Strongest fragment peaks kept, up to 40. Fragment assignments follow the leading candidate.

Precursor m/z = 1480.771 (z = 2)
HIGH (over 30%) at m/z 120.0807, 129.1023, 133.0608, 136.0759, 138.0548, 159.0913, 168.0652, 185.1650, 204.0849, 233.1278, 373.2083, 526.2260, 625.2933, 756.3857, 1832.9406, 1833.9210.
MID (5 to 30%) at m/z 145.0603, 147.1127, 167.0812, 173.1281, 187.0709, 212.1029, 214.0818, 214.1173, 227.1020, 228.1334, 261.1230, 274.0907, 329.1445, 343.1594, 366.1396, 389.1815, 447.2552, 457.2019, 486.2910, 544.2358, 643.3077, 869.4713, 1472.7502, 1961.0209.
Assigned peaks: {"147.1127": "y1 +K", "373.2083": "y3 +PE", "486.2910": "y4 +L", "1832.9406": "y17", "1961.0209": "y18 +K", "214.1173": "b2 +(carb)-AV", "329.1445": "b3 +D", "457.2019": "b4 +Q", "544.2358": "b5 +S", "643.3077": "b6 +V", "756.3857": "b7 +L", "869.4713": "b8 +L", "129.1023": "y1-18", "526.2260": "b5-18", "625.2933": "b6-18", "187.0709": "int DA", "227.1020": "int PE", "228.1334": "int NL", "343.1594": "int VDQ", "136.0759": "imm(Y)"}
Candidate: (carb)-AVDQSVLLMKPDAELSASSVYNLLPEK [0.40]
Measured neutral mass: 2959.527 Da

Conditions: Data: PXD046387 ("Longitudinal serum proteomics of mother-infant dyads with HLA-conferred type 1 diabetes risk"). The sample comes from Homo sapiens. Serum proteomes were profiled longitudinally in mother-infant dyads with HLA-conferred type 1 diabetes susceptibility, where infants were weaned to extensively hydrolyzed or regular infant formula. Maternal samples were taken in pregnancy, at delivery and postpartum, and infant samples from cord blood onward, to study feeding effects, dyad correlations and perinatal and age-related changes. Conditions of this sample: material: serum; clinical group: HLA-conferred type 1 diabetes risk; time: time of delivery. Protein cleavage by trypsin. Fragmentation by HCD; spectra measured on Q Exactive HF.